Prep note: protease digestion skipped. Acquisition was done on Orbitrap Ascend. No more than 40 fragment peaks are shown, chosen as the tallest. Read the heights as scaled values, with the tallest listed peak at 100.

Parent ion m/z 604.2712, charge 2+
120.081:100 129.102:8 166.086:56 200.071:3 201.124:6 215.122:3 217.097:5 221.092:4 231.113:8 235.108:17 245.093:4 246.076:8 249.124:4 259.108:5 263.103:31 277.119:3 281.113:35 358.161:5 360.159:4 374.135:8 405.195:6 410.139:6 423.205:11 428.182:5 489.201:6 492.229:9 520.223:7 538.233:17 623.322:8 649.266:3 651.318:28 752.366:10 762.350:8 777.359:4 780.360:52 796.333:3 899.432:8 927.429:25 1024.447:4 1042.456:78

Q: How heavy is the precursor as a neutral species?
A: Applying (m/z − 1.00728) × 2 yields 1206.528 Da.

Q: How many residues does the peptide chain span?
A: It contains 9 residues.

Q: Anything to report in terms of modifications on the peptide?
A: No.

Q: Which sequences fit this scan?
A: KYMDIEFDF - confident, 99%

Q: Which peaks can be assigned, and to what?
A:
mz,ion
120.081,immonium F
1042.456,b(8)
166.086,y(1)
780.360,b(6)
281.113,y(2)
263.103,y(2)-H2O
651.318,b(5)
927.429,b(7)
538.233,b(4)
423.205,b(3)
752.366,a(6)
623.322,a(5)
899.432,a(7)
762.350,b(6)-H2O
520.223,b(4)-H2O
489.201,int(MDIE)
410.139,int(YMD)
405.195,b(3)-H2O
259.108,int(EF-H2O)
358.161,int(DIE)
428.182,y(3)
249.124,int(EF-CO)
1024.447,b(8)-H2O
360.159,int(MDI)
277.119,int(EF)

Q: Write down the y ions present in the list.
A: y1, y2 and y3.

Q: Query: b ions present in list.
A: b3, b4, b5, b6, b7 and b8.

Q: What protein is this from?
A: Unconventional myosin-Ia (MYO1A, Q9UBC5), residues 161 to 169; number of other genes with the same peptide: 1.

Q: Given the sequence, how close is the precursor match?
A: The computed m/z is 604.2706; the error is therefore +0.9 ppm.